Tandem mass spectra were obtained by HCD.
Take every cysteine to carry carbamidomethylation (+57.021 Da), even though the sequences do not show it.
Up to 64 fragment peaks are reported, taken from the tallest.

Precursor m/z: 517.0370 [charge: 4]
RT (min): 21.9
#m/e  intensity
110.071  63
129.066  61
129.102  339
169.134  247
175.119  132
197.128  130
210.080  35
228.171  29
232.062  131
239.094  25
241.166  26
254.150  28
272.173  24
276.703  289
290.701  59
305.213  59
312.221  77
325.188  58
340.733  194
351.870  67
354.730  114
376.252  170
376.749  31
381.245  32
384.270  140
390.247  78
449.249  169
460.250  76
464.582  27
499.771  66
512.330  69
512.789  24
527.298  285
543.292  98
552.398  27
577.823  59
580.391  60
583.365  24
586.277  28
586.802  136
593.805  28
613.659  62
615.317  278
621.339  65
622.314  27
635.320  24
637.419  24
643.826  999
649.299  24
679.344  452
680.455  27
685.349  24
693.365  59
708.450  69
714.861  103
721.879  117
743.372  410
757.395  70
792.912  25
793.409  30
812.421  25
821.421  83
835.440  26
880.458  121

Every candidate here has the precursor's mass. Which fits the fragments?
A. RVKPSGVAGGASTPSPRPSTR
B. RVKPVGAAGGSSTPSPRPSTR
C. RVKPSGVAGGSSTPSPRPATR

Which one? B, RVKPVGAAGGSSTPSPRPSTR. Matched b and y ion counts: 8 for A, 20 for B and 4 for C.

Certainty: 0.99
Peaks accounted for:
| m/z | ion |
|---|---|
| 175.12 | y1 |
| 460.25 | y4 |
| 449.25 | y8++ |
| 499.77 | y9++ |
| 543.29 | y10++ |
| 586.80 | y11++ |
| 615.32 | y12++ |
| 643.83 | y13++ |
| 679.34 | y14++ |
| 714.86 | y15++ |
| 743.37 | y16++ |
| 792.91 | y17++ |
| 384.27 | b3 |
| 241.17 | b4++ |
| 580.39 | b5 |
| 290.70 | b5++ |
| 637.42 | b6 |
| 708.45 | b7 |
| 354.73 | b7++ |
| 390.25 | b8++ |
| 880.46 | y8-NH3 |
| 635.32 | y13-NH3++ |
| 381.25 | b8-H2O++ |
| 552.40 | a5 |
| 680.46 | a7 |
| 129.07 | int GA |
| 169.13 | int PV-CO |
| 197.13 | int PV |
| 228.17 | int VK |
| 254.15 | int PVG |
| 325.19 | int PVGA |
| 793.41 | y17++ isotope |